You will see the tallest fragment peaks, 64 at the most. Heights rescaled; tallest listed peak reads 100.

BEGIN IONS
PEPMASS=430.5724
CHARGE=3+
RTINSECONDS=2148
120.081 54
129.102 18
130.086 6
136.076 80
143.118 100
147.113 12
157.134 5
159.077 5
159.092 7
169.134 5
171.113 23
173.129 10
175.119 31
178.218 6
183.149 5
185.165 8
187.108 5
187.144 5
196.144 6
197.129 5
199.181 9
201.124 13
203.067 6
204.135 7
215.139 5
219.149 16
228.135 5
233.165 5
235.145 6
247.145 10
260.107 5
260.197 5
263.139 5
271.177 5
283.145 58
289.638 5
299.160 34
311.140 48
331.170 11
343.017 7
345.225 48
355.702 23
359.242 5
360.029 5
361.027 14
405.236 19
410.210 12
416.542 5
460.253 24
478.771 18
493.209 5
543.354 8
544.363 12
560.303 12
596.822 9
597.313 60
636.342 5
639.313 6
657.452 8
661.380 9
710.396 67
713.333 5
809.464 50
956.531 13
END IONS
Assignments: 175.119: y1 +R, 345.225: y3 +GL, 460.253: y4 +D, 597.313: y5 +H, 299.160: y5++, 710.396: y6 +L, 355.702: y6++, 809.464: y7 +V, 405.236: y7++, 956.531: y8 +F, 478.771: y8++, 560.303: y9++ +Y, 171.113: b2 +AV, 271.177: y2-NH3, 143.118: a2, 219.149: internal FV-CO, 235.145: internal VY-CO, 247.145: internal FV, 263.139: internal VY, 283.145: internal YF-CO, 311.140: internal YF, 410.210: internal VYF, 120.081: imm. F, 136.076: imm. Y
Match: AVYFVLHDGLR - high, 99%
Modified residues: none | Matched intensity: 74% | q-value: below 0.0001 | Protein match: Nischarin (NISCH, Q9Y2I1) | Location: 1186-1196 | Species: Homo sapiens

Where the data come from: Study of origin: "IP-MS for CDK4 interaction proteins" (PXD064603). Sample organism: Homo sapiens. Flag immunoprecipitation-mass spectrometry was used to find proteins that interact with CDK4, seeking deubiquitinases that control CDK4 stability. HEK-293T cells were transfected with Flag-tagged CDK4 or an empty Flag vector and the anti-Flag pull-downs were compared. Experimental condition: strain: HEK-293T; material: cells; genotype: Flag empty vector; treatment: anti-Flag immunoprecipitation; time: 48 h after transfection; extract: Flag M2-agarose pull-down, SDS-PAGE. Protein cleavage by trypsin. The instrument in this experiment was Orbitrap Fusion Lumos; ions were fragmented by HCD.